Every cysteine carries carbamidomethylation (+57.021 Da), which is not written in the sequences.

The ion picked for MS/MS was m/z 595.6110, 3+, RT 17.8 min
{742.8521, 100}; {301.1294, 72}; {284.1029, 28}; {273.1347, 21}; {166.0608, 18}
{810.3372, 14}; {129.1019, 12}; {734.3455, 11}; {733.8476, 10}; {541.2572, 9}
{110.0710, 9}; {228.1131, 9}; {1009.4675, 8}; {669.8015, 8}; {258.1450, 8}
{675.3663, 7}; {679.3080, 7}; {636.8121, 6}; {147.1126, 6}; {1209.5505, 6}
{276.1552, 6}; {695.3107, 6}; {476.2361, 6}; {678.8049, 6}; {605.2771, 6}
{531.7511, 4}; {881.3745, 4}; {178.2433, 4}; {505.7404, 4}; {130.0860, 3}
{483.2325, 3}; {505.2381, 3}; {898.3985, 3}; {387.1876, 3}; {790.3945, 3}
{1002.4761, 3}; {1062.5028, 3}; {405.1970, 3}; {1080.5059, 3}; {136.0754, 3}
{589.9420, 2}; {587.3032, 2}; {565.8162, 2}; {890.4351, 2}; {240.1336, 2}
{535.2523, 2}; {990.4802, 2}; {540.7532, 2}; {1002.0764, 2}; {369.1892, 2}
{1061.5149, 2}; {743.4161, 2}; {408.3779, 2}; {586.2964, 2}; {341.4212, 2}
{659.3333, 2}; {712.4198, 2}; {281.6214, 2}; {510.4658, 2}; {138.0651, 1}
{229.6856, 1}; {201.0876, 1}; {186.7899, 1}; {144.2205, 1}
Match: YHPDRNPDDAKAEEK
Confidence in the match: 0.99
PTMs: none | Chemical formula: C75H113N23O28 | Calculated monoisotopic mass: 1783.8125 Da | Precursor error: -0.8 ppm | Cleavages seen: 10 of 14 | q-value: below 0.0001 | From protein: Chaperone protein DnaJ (dnaJ, A0AAJ3RG28) | Location: 32-46 | Taxon: Prevotella intermedia | Measured neutral mass: 1783.811 Da
Assigned peaks:
{742.8521, 100} y(13)++; {301.1294, 72} b(2); {284.1029, 28} ?; {273.1347, 21} a(2); {166.0608, 18} ?
{810.3372, 14} ?; {129.1019, 12} y(1)-H2O; {734.3455, 11} y(13)-NH3++; {733.8476, 10} y(13)-H2O++; {541.2572, 9} y(14)+++
{110.0710, 9} immonium H; {228.1131, 9} ?; {1009.4675, 8} ?; {669.8015, 8} ?; {258.1450, 8} y(2)-H2O
{675.3663, 7} y(6); {679.3080, 7} ?; {636.8121, 6} y(11)++; {147.1126, 6} y(1); {1209.5505, 6} ?
{276.1552, 6} y(2); {695.3107, 6} int(PDRNPD); {476.2361, 6} y(4); {678.8049, 6} ?; {605.2771, 6} ?
{531.7511, 4} ?; {881.3745, 4} ?; {178.2433, 4} ?; {505.7404, 4} ?; {130.0860, 3} y(1)-NH3
{483.2325, 3} int(PDRN); {505.2381, 3} ?; {898.3985, 3} ?; {387.1876, 3} y(3)-H2O; {790.3945, 3} y(7)
{1002.4761, 3} y(9); {1062.5028, 3} ?; {405.1970, 3} y(3); {1080.5059, 3} ?; {136.0754, 3} immonium Y
{589.9420, 2} ?; {587.3032, 2} y(5)-NH3; {565.8162, 2} ?; {890.4351, 2} ?; {240.1336, 2} ?
{535.2523, 2} ?; {990.4802, 2} ?; {540.7532, 2} ?; {1002.0764, 2} ?; {369.1892, 2} int(PDR)
{1061.5149, 2} ?; {743.4161, 2} ?; {408.3779, 2} ?; {586.2964, 2} ?; {341.4212, 2} ?
{659.3333, 2} ?; {712.4198, 2} ?; {281.6214, 2} ?; {510.4658, 2} ?; {138.0651, 1} ?
{229.6856, 1} ?; {201.0876, 1} int(AE); {186.7899, 1} ?; {144.2205, 1} ?

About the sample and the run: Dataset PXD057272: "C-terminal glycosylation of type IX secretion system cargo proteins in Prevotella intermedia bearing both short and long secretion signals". Source species: Prevotella intermedia ATCC 25611 = DSM 20706. Experimental condition: strain: ATCC 25611; medium: brain-heart infusion and tryptic soy broth with hemin, vitamin K and cysteine; time: 24 h growth. Peptides were produced with trypsin as the protease. The mass spectrometer was Orbitrap Fusion Lumos.